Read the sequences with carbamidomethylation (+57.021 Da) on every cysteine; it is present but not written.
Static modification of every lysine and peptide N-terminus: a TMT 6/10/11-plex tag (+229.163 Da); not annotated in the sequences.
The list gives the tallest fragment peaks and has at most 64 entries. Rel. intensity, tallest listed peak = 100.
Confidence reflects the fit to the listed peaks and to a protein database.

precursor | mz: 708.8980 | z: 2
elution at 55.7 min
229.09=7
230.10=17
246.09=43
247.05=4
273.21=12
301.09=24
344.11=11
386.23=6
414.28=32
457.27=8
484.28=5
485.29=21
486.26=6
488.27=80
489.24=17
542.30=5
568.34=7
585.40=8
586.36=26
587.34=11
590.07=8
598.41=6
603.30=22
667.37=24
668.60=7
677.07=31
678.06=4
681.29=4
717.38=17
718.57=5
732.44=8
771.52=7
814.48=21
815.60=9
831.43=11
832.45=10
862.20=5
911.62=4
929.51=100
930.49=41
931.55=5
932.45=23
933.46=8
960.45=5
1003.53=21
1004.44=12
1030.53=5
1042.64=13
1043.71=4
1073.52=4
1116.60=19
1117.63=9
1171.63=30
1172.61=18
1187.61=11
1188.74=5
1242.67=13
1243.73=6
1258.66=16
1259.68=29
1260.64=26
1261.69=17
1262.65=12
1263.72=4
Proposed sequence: ALATVEDLEAR (0.99)
Formula: C58[13C]4H106N15[15N]O21 | Mass error: -0.6 ppm | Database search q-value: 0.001 | From protein: ATP-dependent protease subunit HslV (PCAL00307_LOCUS5571, A0A7S4E4R6) | Organism: Pelagomonas calceolata | Precursor neutral mass: 1415.781 Da | Residues the ladder does not order: none
Explained peaks: {"y2-NH3": 229.09, "y2": 246.09, "a1": 273.21, "b1": 301.09, "a2": 386.23, "b2": 414.28, "a3": 457.27, "b3": 485.29, "b3 M+1": 486.26, "y4": 488.27, "y4 M+1": 489.24, "b4-H2O": 568.34, "b4": 586.36, "b4 M+1": 587.34, "y5": 603.30, "b5-H2O": 667.37, "y6": 732.44, "b6": 814.48, "b6 M+1": 815.60, "y7": 831.43, "b7-H2O": 911.62, "b7": 929.51, "b7 M+1": 930.49, "y8": 932.45, "y8 M+1": 933.46, "y9": 1003.53, "y9 M+1": 1004.44, "b8": 1042.64, "b8 M+1": 1043.71, "y10": 1116.60, "y10 M+1": 1117.63, "b9": 1171.63, "b9 M+1": 1172.61, "b10": 1242.67, "b10 M+1": 1243.73}

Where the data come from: The analysed material came from Pelagomonas calceolata. Cell pellets lysed, proteins reduced, alkylated, trypsin digested, C18 desalted, TMT10plex labelled with pooled reference channels, five sets fractionated by high-pH C18 and analysed on an LTQ Orbitrap Velos. Recorded for this sample: strain: CCMP1756; material: cells; medium: Aquil synthetic seawater; mixed conditions: iron replete, deplete and resupply at high and low light, day and night, plus pooled reference; fraction: 3. The digest was prepared with trypsin. The spectra come from LTQ Orbitrap Velos, and fragmentation was by CID. Low-resolution MS/MS; allow 0.5 m/z on fragment masses.